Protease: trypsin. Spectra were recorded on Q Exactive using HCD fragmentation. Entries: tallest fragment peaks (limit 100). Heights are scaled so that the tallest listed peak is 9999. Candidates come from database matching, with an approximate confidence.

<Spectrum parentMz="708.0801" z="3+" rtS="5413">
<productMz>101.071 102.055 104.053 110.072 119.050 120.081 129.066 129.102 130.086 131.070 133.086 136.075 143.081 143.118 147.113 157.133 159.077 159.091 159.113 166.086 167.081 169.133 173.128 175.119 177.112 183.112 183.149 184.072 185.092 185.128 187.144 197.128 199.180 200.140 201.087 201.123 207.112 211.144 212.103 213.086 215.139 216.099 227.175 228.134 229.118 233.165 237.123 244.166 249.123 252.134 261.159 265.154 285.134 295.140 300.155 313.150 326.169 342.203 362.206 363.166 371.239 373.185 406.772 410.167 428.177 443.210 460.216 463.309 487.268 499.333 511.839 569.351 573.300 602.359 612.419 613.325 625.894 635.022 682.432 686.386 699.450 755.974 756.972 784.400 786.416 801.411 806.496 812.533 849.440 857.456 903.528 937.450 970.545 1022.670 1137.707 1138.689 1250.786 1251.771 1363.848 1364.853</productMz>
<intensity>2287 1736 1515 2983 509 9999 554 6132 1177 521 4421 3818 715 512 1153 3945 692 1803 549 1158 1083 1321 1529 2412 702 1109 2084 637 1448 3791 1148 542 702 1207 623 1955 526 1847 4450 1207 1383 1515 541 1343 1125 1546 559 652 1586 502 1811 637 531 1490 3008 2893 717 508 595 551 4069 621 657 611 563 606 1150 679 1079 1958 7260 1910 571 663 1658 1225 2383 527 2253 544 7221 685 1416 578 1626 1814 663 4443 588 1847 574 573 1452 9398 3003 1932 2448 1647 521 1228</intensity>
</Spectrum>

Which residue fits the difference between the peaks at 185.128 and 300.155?
Spacing 115.027 -> aspartate (D), residue mass 115.027.

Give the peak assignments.
F immonium at 120.081, y9 at 1022.670, y9^2 at 511.839, y6 at 699.450, internal PN at 212.103, y7 at 812.533, y3 at 371.239, a2 at 157.133, b2 at 185.128, b3 at 300.155, y10 at 1137.707, internal PNT at 313.150, y11 at 1250.786, y1 at 175.119, y11^2 at 625.894, y12^2 at 682.432, internal PL-CO at 183.149, y4 at 499.333, internal LS at 201.123, y10^2 at 569.351, internal PL at 211.144, internal FL at 261.159, y5 at 612.419, internal TF at 249.123, internal FL-CO at 233.165, internal LS-CO at 173.128, internal NT at 216.099, internal PNT-H2O at 295.140, internal DP-CO at 185.092, internal PV-CO at 169.133, internal DP at 213.086, internal PNTF at 460.216, internal LD at 229.118, internal LS-H2O at 183.112, internal LDP at 326.169, internal LL-CO at 199.180, y13^2 at 755.974, y8^2 at 463.309, y14^2 at 806.496, y7^2 at 406.772, internal TFL at 362.206, y16-NH3^2 at 903.528, internal PNTFL at 573.300, internal DPNT at 428.177, internal NTF at 363.166, internal PNTFLL at 686.386, internal PV at 197.128, internal LL at 227.175, internal LLD at 342.203

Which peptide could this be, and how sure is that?
LADPNTFLLDPLLSLKPVR
Conf.: 99%